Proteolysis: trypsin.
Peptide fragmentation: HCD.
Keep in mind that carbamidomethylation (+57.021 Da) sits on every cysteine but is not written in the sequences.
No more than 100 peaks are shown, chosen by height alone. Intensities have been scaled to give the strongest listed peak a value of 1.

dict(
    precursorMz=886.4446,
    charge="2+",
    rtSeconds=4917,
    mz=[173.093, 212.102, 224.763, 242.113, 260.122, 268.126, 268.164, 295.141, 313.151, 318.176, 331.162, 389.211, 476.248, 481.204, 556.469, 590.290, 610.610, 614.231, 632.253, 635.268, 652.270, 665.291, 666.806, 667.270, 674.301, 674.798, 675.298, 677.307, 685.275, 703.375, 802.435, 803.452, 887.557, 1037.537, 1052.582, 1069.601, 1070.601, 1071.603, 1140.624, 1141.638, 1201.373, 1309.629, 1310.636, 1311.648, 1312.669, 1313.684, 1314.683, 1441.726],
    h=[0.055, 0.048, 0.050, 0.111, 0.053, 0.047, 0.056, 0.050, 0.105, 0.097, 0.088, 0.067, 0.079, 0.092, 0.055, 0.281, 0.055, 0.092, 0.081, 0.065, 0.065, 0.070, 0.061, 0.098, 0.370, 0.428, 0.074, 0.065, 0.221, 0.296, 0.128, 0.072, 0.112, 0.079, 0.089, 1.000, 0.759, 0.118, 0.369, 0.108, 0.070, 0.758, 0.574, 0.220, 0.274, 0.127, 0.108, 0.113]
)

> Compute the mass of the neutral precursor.
1770.875 Da, the result of (m/z minus 1.00728) times 2.

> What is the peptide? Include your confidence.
{"TGTAEGDAPGLVLNSANGK": 0.99}

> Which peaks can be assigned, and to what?
y3 = 318.176, y4 = 389.211, y5 = 476.248, y6 = 590.290, y7 = 703.375, y8 = 802.435, y11 = 1069.601, y12 = 1140.624, y14 = 1312.669, y15 = 1441.726, b3 = 260.122, b4 = 331.162, b7 = 632.253, y11-NH3 = 1052.582, b3-H2O = 242.113, b4-H2O = 313.151, b7-H2O = 614.231, b8-H2O = 685.275, internal TA = 173.093, internal PGL = 268.164, y11 isotope = 1070.601, y11 2nd isotope = 1071.603

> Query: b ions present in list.
b3, b4 and b7.